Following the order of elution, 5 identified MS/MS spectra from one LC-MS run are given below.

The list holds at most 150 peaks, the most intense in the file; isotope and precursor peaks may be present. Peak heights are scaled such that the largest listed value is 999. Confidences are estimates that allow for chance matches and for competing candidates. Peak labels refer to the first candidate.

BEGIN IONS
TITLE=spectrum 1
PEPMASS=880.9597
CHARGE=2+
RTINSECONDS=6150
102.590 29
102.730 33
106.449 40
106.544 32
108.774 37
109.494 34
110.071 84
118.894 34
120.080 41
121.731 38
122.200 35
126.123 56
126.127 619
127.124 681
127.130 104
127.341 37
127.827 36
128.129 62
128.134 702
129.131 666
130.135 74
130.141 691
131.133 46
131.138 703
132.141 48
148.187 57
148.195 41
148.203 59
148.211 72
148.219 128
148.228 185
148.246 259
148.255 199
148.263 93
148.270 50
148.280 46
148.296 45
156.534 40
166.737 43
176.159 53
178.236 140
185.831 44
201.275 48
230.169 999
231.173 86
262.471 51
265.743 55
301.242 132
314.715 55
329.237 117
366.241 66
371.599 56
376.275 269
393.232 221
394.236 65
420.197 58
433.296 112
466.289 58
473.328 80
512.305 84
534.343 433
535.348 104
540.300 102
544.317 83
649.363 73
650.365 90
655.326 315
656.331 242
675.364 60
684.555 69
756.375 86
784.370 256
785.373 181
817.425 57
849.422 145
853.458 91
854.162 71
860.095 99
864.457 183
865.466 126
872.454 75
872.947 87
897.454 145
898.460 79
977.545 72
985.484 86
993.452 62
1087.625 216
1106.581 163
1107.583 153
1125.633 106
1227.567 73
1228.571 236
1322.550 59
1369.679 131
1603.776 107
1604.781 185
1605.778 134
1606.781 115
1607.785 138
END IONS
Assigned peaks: 230.169: tag ion, 131.138: reporter, 128.134: reporter, 130.141: reporter, 127.124: reporter, 129.131: reporter, 126.127: reporter, 534.343: y3, 655.326: b3, 376.275: y1, 784.370: b4, 656.331: b3 isotope, 393.232: b1, 864.457: y6, 785.373: b4 isotope, 1106.581: y8, 1107.583: y8 isotope, 897.454: b5, 865.466: y6 isotope, 433.296: y2, 535.348: y3 isotope, 127.130: reporter, 540.300: b2, 756.375: a4, 231.173: tag ion isotope, 512.305: a2, 898.460: b5 isotope, 130.135: reporter, 1227.567: b8, 977.545: y7, 394.236: b1 isotope, 128.129: reporter, 126.123: reporter, 132.141: reporter isotope, 131.133: reporter, 120.080: imm F
Best match: (+229.16)-YFDEISQDTGK(+229.16) (secure, 99%)
Modified residues: a TMT 6/10/11-plex tag on the N-terminus and a TMT 6/10/11-plex tag on K11 | Monoisotopic mass: 1759.9034 Da | Mass error: +0.8 ppm | Precursor neutral mass: 1759.905 Da

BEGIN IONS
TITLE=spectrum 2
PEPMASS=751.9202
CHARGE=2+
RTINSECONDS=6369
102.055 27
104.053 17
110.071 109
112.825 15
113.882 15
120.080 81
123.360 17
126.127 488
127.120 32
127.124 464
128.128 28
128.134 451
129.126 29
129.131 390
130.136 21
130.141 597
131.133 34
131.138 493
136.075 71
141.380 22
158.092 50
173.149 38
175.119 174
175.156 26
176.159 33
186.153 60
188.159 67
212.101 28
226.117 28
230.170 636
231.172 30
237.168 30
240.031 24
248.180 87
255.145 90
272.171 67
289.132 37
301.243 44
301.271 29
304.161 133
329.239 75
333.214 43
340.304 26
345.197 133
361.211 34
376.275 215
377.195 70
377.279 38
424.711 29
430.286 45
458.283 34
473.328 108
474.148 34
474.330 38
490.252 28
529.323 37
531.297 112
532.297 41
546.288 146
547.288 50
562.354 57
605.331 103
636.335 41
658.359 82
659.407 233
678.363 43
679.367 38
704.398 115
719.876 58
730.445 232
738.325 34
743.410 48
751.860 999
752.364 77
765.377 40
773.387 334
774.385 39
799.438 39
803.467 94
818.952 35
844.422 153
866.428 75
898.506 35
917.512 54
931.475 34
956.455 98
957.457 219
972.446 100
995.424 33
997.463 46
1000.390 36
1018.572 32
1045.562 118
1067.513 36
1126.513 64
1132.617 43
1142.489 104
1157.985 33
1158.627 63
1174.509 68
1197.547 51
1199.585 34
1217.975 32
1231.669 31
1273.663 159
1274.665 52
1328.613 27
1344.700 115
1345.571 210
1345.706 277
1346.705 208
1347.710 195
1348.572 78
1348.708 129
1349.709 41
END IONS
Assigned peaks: 230.170: tag ion, 130.141: reporter, 131.138: reporter, 126.127: reporter, 127.124: reporter, 128.134: reporter, 129.131: reporter, 773.387: b5, 659.407: y3, 730.445: y4, 376.275: y1, 844.422: b6, 345.197: b1, 1045.562: y7, 658.359: b4, 1158.627: y8, 562.354: y2, 743.410: prec-NH3++, 430.286: a2, 774.385: b5 isotope, 377.279: y1 isotope, 529.323: b3, 131.133: reporter, 458.283: b2, 127.120: reporter, 231.172: tag ion isotope, 129.126: reporter, 128.128: reporter, 102.055: imm E, 130.136: reporter
Best match: (+229.16)-DLAEDAPWK(+229.16) (probable, 90%)
Modified residues: a TMT 6/10/11-plex tag on the N-terminus and a TMT 6/10/11-plex tag on K9 | Monoisotopic mass: 1501.8182 Da | Mass error: +5.1 ppm | Precursor neutral mass: 1501.826 Da

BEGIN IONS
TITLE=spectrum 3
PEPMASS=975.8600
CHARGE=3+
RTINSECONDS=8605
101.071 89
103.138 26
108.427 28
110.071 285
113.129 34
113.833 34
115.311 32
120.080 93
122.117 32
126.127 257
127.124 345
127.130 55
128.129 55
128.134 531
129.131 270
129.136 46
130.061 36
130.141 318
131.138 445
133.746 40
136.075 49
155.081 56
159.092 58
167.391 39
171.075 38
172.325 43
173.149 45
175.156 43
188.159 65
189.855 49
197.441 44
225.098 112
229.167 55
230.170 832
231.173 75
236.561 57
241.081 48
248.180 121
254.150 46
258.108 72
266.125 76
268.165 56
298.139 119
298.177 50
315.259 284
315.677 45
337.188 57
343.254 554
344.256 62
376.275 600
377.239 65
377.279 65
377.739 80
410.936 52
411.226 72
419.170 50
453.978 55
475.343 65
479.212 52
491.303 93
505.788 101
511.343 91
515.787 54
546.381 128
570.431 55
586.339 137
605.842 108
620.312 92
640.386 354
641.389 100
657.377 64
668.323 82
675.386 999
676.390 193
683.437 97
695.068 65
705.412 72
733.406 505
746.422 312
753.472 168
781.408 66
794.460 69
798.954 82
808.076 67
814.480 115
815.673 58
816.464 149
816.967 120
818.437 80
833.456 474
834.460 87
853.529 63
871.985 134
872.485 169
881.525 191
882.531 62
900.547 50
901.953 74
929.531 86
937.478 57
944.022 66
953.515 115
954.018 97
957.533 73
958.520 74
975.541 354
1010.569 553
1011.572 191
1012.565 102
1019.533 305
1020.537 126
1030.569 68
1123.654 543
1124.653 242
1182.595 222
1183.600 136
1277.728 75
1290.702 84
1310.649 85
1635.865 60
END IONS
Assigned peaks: 230.170: tag ion, 376.275: y1, 128.134: reporter, 733.406: b5, 131.138: reporter, 127.124: reporter, 130.141: reporter, 110.071: imm H, 129.131: reporter, 126.127: reporter, 586.339: b4, 546.381: y3, 814.480: y5, 605.842: y9++, 683.437: y4, 120.080: imm F, 929.531: b7, 1290.702: b10, 818.437: y14++, 231.173: tag ion isotope, 258.108: int(EGA), 705.412: a5, 1030.569: b8, 475.343: y2, 377.279: y1 isotope, 1635.865: y14, 268.165: int(LPG), 127.130: reporter, 128.129: reporter, 298.177: int(PVT), 254.150: int(VGP), 129.136: reporter
Best match: (+229.16)-VEGAFPVTM(+15.99)LPGDGVGPELMHAVK(+229.16) (probable, 90%)
Modified residues: a TMT 6/10/11-plex tag on the N-terminus, oxidation on M9 and a TMT 6/10/11-plex tag on K24 | Monoisotopic mass: 2924.5546 Da | Mass error: +1.2 ppm | Precursor neutral mass: 2924.558 Da
Further peaks fit a co-eluting peptide: (+229.16)-LPAELQELPGLSHQYWSAPSDK(+229.16)/3 at m/z 975.52, with 491.303: y2, 511.343: b3, 640.386: b4, 675.386: y4, 746.422: y5, 753.472: b5, 833.456: y6, 881.525: b6, 1010.569: b7, 1019.533: y7, 1123.654: b8, 1182.595: y8, 1277.728: b10, 1310.649: y9

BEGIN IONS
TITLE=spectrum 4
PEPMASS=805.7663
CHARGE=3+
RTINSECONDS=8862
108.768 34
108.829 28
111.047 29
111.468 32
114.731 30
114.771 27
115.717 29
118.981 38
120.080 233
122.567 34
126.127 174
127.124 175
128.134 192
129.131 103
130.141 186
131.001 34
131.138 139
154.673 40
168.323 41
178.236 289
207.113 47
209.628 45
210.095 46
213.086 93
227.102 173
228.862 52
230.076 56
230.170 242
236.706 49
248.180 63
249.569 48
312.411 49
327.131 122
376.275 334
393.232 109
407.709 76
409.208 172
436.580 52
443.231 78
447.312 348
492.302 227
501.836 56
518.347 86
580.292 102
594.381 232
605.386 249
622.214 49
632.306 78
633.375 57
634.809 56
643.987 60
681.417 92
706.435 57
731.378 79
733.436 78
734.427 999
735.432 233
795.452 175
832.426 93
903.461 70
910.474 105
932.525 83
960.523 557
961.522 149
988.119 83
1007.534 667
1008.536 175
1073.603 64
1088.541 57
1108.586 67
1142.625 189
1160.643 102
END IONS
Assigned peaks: 734.427: b4, 1007.534: y7, 960.523: b6, 447.312: y2, 376.275: y1, 605.386: b3, 230.170: tag ion, 120.080: imm F, 735.432: b4 isotope, 594.381: y3, 492.302: b2, 128.134: reporter, 1142.625: b8-H2O, 130.141: reporter, 127.124: reporter, 795.452: y5, 1008.536: y7 isotope, 126.127: reporter, 227.102: int(EP), 961.522: b6 isotope, 131.138: reporter, 327.131: int(PDN), 393.232: b1, 910.474: y6, 129.131: reporter, 1160.643: b8, 832.426: y13-H2O++, 213.086: int(PD), 681.417: y4, 932.525: a6, 1108.586: y8, 1073.603: b7, 706.435: a4, 230.076: int(DN)
Best match: (+229.16)-YVLEPEISFTPDNSFAK(+229.16) (secure, 99%)
Modified residues: a TMT 6/10/11-plex tag on the N-terminus and a TMT 6/10/11-plex tag on K17 | Monoisotopic mass: 2414.2775 Da | Mass error: -0.2 ppm | Precursor neutral mass: 2414.277 Da

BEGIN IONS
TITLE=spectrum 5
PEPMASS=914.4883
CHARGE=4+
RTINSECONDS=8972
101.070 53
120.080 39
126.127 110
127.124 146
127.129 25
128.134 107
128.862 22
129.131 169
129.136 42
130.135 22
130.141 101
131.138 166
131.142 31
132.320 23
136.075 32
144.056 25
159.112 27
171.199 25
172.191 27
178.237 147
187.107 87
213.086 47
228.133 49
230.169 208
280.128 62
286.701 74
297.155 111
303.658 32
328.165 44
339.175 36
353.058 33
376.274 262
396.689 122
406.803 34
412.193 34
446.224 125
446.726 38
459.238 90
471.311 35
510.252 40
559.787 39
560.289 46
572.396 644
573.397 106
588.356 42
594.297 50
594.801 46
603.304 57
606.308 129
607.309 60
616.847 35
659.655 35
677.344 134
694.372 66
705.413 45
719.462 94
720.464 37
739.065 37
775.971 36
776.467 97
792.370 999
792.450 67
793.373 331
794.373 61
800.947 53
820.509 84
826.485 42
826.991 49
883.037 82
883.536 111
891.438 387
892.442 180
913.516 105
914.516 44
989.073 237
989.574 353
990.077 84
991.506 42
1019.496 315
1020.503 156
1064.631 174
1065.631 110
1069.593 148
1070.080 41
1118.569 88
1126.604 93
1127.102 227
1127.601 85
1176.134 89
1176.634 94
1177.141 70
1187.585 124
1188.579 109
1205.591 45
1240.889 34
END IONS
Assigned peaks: 792.370: b5, 572.396: y3, 891.438: b6, 989.574: y13++ isotope, 793.373: b5 isotope, 1019.496: b7, 376.274: y1, 989.073: y13++, 1127.102: y15++ isotope, 230.169: tag ion, 892.442: b6 isotope, 1064.631: y7, 129.131: reporter, 131.138: reporter, 1020.503: b7 isotope, 127.124: reporter, 677.344: b4, 606.308: b3, 1187.585: b9-H2O, 883.536: y11++ isotope, 126.127: reporter, 1065.631: y7 isotope, 1188.579: b9-H2O isotope, 128.134: reporter, 573.397: y3 isotope, 913.516: int(PDLTK(+229.16)E), 130.141: reporter, 719.462: y4, 1176.634: y16++ isotope, 1126.604: y15++, 459.238: b2, 1176.134: y16++, 1118.569: b8, 187.107: int(VS), 1127.601: y15++ 2nd isotope, 990.077: y13++ 2nd isotope, 820.509: y5, 883.037: y11++, 286.701: y3++, 1177.141: y16++ 2nd isotope, 794.373: b5 2nd isotope, 607.309: b3 isotope, 101.070: imm Q, 826.991: y10++ isotope, 228.133: int(VQ), 213.086: int(PD), 1205.591: b9, 914.516: int(PDLTK(+229.16)E) isotope, 588.356: int(TK(+229.16)E), 826.485: y10++, 129.136: reporter, 991.506: a7, 120.080: imm F, 720.464: y4 isotope, 775.971: y9++, 131.142: reporter, 159.112: int(VS-CO), 127.129: reporter, 130.135: reporter
Best match: (+229.16)-DNFADVQVSVVDC(+57.02)PDLTK(+229.16)EPFTFPVK(+229.16) (secure, 99%)
Modified residues: a TMT 6/10/11-plex tag on the N-terminus, carbamidomethylation on C13, a TMT 6/10/11-plex tag on K18 and a TMT 6/10/11-plex tag on K26 | Monoisotopic mass: 3653.9260 Da | Mass error: -0.5 ppm | Precursor neutral mass: 3653.924 Da

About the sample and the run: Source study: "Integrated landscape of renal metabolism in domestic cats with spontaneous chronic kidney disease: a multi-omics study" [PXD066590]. Organism(s): Felis catus. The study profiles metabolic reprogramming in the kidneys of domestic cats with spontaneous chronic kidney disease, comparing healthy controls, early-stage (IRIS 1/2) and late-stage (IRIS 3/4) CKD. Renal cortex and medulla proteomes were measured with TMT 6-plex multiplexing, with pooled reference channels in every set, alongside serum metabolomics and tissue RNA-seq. Sample conditions: material: kidney cortex. Digestion enzyme: trypsin. Mass spectrometer used: Orbitrap Fusion Lumos.